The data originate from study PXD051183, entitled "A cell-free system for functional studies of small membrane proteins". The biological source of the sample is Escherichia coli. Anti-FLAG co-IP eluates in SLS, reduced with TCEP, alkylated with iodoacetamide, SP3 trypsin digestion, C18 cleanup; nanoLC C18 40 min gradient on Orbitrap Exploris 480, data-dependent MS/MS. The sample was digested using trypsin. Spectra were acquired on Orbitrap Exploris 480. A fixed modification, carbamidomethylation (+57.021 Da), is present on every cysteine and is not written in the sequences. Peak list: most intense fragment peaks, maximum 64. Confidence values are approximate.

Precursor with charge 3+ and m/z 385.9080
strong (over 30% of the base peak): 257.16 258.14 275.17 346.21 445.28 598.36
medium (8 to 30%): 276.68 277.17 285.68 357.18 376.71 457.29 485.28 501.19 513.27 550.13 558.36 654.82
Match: LKNELIVAQK
P(correct): 0.99
Mods: none
Theoretical neutral mass: 1154.7023 Da
Error: -0.1 ppm
Cleavages seen: 5 of 9
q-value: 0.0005
Neutral mass: 1154.702 Da
What each peak is:
445.28	y4
346.21	y3
598.36	b5
258.14	y2-NH3
275.17	y2
257.16	y2-H2O
558.36	y5
485.28	b4
357.18	internal-NEL